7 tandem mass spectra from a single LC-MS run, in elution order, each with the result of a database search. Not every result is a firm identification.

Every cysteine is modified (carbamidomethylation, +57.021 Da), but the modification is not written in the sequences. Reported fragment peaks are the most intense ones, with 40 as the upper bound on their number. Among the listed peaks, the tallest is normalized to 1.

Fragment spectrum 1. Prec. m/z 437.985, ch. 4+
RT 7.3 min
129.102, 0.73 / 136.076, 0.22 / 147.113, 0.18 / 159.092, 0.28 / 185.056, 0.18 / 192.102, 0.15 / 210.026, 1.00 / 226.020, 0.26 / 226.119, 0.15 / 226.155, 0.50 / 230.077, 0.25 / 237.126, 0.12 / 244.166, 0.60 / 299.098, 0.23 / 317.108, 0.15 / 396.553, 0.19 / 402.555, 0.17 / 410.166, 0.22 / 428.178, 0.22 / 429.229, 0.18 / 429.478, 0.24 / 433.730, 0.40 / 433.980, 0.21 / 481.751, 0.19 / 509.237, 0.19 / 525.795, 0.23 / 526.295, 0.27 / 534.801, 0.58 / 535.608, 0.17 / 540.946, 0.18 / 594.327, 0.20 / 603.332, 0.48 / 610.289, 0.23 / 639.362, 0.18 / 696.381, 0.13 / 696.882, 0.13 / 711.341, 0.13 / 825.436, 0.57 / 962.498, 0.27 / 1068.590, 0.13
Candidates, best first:
1. KDNSVHWERPQKPK	good
Assigned peaks: y1 at 147.113, y2 at 244.166, y8 at 1068.590, y8²⁺ at 534.801, y9²⁺ at 603.332, y9³⁺ at 402.555, y11²⁺ at 696.381, y13³⁺ at 540.946, y1-H2O at 129.102, y2-H2O at 226.155, y8-H2O²⁺ at 525.795, y9-H2O²⁺ at 594.327, b2-H2O at 226.119, b4-NH3 at 428.178, precursor-NH3⁴⁺ at 433.730, int DNS-H2O at 299.098, int DNS at 317.108, Imm-W at 159.092, precursor-NH3⁴⁺ iso1 at 433.980, y8-H2O²⁺ iso1 at 526.295, y11²⁺ iso1 at 696.882

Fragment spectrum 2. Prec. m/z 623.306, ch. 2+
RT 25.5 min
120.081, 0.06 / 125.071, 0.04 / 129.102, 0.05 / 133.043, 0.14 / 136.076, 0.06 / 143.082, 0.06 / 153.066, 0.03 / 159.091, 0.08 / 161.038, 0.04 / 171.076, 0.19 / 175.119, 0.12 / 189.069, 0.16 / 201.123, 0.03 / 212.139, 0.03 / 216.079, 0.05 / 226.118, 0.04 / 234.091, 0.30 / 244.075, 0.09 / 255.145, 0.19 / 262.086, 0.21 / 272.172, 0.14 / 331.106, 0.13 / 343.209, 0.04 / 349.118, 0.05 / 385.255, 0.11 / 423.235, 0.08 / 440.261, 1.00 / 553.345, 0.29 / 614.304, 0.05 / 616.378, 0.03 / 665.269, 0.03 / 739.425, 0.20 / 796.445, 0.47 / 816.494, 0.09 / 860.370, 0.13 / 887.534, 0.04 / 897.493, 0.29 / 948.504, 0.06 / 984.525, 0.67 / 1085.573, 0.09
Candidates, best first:
1. CTSTGWIPAPR	firm
Assigned peaks: y1 at 175.119, y2 at 272.172, y3 at 343.209, y4 at 440.261, y5 at 553.345, y6 at 739.425, y7 at 796.445, y8 at 897.493, y9 at 984.525, y10 at 1085.573, b2 at 262.086, b3 at 349.118, y2-NH3 at 255.145, y4-NH3 at 423.235, b2-H2O at 244.075, b3-H2O at 331.106, a1 at 133.043, a2 at 234.091, precursor-H2O²⁺ at 614.304, Imm-W at 159.091

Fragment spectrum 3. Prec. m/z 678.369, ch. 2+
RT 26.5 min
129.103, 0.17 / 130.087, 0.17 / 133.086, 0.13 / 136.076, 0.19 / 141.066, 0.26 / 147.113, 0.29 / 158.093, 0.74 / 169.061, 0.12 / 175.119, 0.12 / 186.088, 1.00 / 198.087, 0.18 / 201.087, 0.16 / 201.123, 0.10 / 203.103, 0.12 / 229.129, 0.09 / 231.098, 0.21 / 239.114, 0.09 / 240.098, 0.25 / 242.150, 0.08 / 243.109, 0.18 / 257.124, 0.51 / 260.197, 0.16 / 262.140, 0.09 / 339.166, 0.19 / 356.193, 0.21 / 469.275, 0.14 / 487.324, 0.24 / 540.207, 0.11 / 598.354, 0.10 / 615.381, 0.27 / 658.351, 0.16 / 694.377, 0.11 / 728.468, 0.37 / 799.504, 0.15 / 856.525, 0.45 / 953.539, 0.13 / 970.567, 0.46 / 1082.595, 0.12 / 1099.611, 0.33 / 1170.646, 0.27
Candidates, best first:
1. NAAENGAIQNLIK	firm
Assigned peaks: y1 at 147.113, y2 at 260.197, y4 at 487.324, y5 at 615.381, y6 at 728.468, y7 at 799.504, y8 at 856.525, y9 at 970.567, y10 at 1099.611, y11 at 1170.646, b2 at 186.088, b3 at 257.124, y1-H2O at 129.103, y1-NH3 at 130.087, y5-NH3 at 598.354, y9-NH3 at 953.539, b2-NH3 at 169.061, b3-H2O at 239.114, b3-NH3 at 240.098, b6-NH3 at 540.207, a2 at 158.093, a3 at 229.129, int AE at 201.087, int IQ at 242.150, int QN at 243.109, int IQN at 356.193, int IQNL at 469.275

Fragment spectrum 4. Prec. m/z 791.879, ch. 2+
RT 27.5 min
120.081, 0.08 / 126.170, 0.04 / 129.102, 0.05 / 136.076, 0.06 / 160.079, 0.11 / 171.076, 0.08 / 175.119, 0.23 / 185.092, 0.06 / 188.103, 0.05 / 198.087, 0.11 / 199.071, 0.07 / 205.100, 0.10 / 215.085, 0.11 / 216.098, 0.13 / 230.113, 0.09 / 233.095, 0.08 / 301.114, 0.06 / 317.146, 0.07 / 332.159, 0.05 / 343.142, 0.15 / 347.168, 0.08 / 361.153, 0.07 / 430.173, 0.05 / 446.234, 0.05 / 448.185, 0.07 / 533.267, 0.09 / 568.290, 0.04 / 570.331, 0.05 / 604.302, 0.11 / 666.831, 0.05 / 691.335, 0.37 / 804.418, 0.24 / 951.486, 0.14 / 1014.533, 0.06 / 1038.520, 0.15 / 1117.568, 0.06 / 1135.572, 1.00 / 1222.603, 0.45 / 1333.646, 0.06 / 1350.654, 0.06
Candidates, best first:
1. MTQSPFSLSASVGDR	good
2. MTQSPSFLSASVGDR	speculative
Assigned peaks (top candidate): y1 at 175.119, y3 at 347.168, y4 at 446.234, y5 at 533.267, y6 at 604.302, y7 at 691.335, y8 at 804.418, y10 at 1038.520, y11 at 1135.572, y11²⁺ at 568.290, y12 at 1222.603, y13 at 1350.654, b2 at 233.095, b3 at 361.153, b4 at 448.185, y11-H2O at 1117.568, y13-NH3 at 1333.646, y13-H2O²⁺ at 666.831, b2-H2O at 215.085, b3-H2O at 343.142, b4-H2O at 430.173, a2 at 205.100, int SP at 185.092, int QS-CO at 188.103, int QS-H2O at 198.087, int QS at 216.098, int TQ at 230.113, int TQS at 317.146, int SPF at 332.159, Imm-F at 120.081

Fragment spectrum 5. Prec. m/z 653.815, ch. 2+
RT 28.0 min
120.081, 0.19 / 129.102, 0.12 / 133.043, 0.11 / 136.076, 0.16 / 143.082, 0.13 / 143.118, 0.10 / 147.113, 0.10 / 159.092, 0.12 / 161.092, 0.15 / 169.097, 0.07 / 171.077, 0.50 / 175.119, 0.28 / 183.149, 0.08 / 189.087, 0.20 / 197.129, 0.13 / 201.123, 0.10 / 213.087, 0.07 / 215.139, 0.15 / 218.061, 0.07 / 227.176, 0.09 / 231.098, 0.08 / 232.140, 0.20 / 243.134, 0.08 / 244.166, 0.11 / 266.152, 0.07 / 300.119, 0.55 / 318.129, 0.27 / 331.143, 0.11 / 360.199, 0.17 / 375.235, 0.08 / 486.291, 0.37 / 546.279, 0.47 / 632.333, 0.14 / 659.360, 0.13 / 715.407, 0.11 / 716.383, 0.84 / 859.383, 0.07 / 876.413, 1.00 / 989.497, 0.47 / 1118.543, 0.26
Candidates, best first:
1. STELCGLWQGR	firm
Assigned peaks: y1 at 175.119, y2 at 232.140, y3 at 360.199, y4 at 546.279, y5 at 659.360, y6 at 716.383, y7 at 876.413, y8 at 989.497, y9 at 1118.543, b2 at 189.087, b3 at 318.129, y7-NH3 at 859.383, b2-H2O at 171.077, b3-H2O at 300.119, a2 at 161.092, int TE-H2O at 213.087, int EL-CO at 215.139, int CG at 218.061, int TE at 231.098, int EL at 243.134, int LCG at 331.143, Imm-C(cam) at 133.043, Imm-W at 159.092

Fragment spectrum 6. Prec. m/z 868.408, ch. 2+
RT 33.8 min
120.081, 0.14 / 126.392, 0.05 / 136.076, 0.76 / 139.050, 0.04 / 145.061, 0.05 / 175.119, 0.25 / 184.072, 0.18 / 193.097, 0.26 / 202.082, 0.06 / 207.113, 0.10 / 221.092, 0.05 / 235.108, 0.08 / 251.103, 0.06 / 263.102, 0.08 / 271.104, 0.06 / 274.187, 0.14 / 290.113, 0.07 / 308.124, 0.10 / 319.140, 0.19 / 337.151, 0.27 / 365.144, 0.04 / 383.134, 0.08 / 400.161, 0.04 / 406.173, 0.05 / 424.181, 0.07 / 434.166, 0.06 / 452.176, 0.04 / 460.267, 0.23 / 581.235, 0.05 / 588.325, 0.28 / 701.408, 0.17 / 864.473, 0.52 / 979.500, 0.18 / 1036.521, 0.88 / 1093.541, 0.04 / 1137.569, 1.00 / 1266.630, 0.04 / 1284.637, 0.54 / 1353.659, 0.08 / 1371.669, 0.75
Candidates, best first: no peptide assigned

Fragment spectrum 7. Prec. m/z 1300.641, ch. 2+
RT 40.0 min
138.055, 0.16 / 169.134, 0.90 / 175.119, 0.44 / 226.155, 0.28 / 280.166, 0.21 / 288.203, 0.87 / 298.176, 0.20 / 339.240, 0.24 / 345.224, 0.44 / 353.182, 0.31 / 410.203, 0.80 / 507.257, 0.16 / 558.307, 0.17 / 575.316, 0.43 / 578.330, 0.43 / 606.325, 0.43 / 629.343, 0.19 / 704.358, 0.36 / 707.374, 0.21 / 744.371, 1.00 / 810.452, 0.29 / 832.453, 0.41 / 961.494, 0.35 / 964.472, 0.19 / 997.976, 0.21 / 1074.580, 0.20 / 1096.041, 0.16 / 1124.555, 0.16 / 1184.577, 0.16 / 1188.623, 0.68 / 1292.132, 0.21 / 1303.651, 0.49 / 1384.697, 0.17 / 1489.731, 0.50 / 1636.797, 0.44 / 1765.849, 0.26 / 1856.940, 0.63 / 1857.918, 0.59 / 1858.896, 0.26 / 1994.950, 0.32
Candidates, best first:
1. KGICVADPFEVTVMQDFFIDLR	good
Assigned peaks: y1 at 175.119, y2 at 288.203, y6 at 810.452, y9 at 1184.577, y11 at 1384.697, y15 at 1856.940, b5 at 558.307, b6 at 629.343, b7 at 744.371, precursor-NH3²⁺ at 1292.132

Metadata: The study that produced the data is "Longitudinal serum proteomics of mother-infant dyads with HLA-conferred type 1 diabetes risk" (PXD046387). The sample was sourced from Homo sapiens. The sample: material: cord blood serum; clinical group: HLA-conferred type 1 diabetes risk; time: birth. Peptides were generated by digestion with trypsin. The instrument in this experiment was Q Exactive HF; ions were fragmented by HCD.